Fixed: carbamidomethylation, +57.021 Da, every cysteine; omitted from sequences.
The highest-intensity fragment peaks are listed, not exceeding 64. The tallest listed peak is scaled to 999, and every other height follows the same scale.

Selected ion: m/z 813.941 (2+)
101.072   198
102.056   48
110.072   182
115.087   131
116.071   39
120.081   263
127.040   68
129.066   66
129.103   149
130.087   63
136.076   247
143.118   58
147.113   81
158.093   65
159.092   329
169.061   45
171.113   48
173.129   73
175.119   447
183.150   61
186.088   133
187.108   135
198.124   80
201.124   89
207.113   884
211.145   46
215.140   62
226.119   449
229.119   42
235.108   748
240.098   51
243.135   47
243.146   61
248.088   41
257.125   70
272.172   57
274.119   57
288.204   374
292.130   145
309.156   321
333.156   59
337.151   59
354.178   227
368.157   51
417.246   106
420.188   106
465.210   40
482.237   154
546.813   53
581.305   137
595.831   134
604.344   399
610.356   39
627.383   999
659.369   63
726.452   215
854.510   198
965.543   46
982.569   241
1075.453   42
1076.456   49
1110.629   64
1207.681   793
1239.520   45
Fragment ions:
175.119 y1
288.204 y2
417.246 y3
627.383 y5
726.452 y6
854.510 y7
982.569 y8
1110.629 y9
1207.681 y10
604.344 y10++
235.108 b2
292.130 b3
420.188 b4
158.093 y1-NH3
610.356 y5-NH3
965.543 y8-NH3
546.813 y9-H2O++
595.831 y10-NH3++
659.369 y11-H2O++
274.119 b3-H2O
207.113 a2
183.150 internal PI-CO
186.088 internal GQ
198.124 internal QP-CO
211.145 internal PI
215.140 internal IE-CO
226.119 internal QP
243.135 internal IE
257.125 internal QQ
333.156 internal FGQ
354.178 internal QPQ
482.237 internal QPQQ
581.305 internal PQQQV
101.072 imm. Q
102.056 imm. E
120.081 imm. F
Proposed sequence: SFGQPQQQVPIEIR - 99%
Modifications: none; Molecular formula: C72H115N21O22; Theoretical neutral mass: 1625.8526 Da; Matched intensity: 76%; Bonds covered: 11 of 13; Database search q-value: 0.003; Source protein: Bifunctional inhibitor/plant lipid transfer protein/seed storage helical domain-containing protein (CFC21_106668, A0A9R1N9T4); Residues: 115-128; Residues the ladder does not order: S1-F2, P10-I11

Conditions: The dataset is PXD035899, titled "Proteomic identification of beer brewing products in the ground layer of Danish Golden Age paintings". Experimental condition: material: painting ground layer (canvas). Proteins were cut into peptides with trypsin. These are HCD spectra acquired on Q Exactive HF.